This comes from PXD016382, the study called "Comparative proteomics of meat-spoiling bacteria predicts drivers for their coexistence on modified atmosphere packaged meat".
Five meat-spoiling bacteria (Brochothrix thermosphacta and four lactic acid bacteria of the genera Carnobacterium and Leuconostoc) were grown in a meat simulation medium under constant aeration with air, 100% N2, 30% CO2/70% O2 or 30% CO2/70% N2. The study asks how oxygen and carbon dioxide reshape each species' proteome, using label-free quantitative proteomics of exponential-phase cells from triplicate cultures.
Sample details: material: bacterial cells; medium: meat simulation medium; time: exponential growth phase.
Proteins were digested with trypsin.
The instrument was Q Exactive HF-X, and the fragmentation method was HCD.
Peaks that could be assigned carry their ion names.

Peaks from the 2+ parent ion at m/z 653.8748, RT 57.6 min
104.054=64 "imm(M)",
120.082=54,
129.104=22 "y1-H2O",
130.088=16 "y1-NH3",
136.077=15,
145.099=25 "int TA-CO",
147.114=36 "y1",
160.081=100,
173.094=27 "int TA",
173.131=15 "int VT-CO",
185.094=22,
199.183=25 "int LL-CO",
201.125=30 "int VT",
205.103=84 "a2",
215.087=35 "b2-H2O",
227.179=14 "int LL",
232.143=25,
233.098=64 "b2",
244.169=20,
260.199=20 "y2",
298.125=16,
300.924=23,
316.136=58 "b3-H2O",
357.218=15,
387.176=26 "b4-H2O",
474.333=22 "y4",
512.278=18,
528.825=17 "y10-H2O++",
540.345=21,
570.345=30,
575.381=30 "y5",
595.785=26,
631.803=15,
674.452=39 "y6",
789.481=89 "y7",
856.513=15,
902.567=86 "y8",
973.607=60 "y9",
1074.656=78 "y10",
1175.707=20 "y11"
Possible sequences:
1. MTTALDVTTLLK, 99%
Mods: none | Elemental formula: C57H103N13O19S | Calculated mass: 1305.7214 Da | Precursor error: +10.4 ppm | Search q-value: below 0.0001 | Protein: Ribosomal silencing factor RsfS (rsfS, A0A9Q3SZ21) | Location: 1-12 | Residues the ladder does not order: T9-L10